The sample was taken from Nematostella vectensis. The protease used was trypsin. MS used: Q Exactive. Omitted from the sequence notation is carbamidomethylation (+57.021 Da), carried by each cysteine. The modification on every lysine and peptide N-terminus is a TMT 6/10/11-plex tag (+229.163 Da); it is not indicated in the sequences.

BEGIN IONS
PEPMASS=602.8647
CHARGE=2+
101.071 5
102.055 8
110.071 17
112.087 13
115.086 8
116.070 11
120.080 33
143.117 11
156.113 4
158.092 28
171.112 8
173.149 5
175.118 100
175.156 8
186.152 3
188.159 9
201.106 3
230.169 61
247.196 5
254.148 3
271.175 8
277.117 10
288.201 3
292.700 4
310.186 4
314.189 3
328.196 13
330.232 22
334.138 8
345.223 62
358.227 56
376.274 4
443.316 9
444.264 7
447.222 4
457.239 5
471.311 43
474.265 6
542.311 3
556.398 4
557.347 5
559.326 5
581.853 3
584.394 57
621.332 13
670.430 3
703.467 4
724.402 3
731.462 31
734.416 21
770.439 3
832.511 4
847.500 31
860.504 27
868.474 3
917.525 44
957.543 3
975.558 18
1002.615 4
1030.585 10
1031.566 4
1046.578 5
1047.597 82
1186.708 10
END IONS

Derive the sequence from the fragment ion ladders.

Precursor record: m/z 602.8647 | charge 2+ | neutral mass 1203.715 Da.

y ladder, starting at 19.018 for water plus a proton, read from the C-terminus:
y1 175.118: +156.100 = R
y2 288.201: +113.083 = L/I
y3 345.223: +57.022 = G
y4 474.265: +129.042 = E
y5 621.332: +147.067 = F
y6 734.416: +113.084 = L/I
y7 847.500: +113.084 = L/I
Between the last y ion and the whole peptide (MH+): 357.22 = Q with the terminal +229.16

We read the b series from the N-terminus, starting from a proton (1.007):
b1 358.227: +357.220 = Q with the terminal +229.16
b2 471.311: +113.084 = L/I
b3 584.394: +113.083 = L/I
b4 731.462: +147.068 = F
b5 860.504: +129.042 = E
b6 917.525: +57.021 = G
Mass difference, last b ion to MH+ minus H2O: 269.19 = a gap, perhaps L/I + R

Spectrum assigned to QIIFEGIR (calc. 1203.718 Da). These steps cannot tell L from I.

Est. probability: 0.99
Fragment assignments:
- y1+, 175.118
- y3+, 345.223
- whole tag, 230.169
- b3+, 584.394
- b1+, 358.227
- b6+, 917.525
- b2+, 471.311
- immonium F, 120.080
- y7+, 847.500
- b4+, 731.462
- y1-NH3+, 158.092
- b5+, 860.504
- a1+, 330.232
- y6+, 734.416
- immonium R-NH3, 112.087
- y5+, 621.332
- y3-NH3+, 328.196
- int(GI-CO), 143.117
- int(FE), 277.117
- a2+, 443.316
- immonium E, 102.055
- int(FEG), 334.138
- y2-NH3+, 271.175
- int(GI), 171.112
- y4+, 474.265
- y4-NH3+, 457.239
- immonium Q, 101.071
- a3+, 556.398
- a4+, 703.467
- int(IFEG), 447.222
- a5+, 832.511
- y2+, 288.201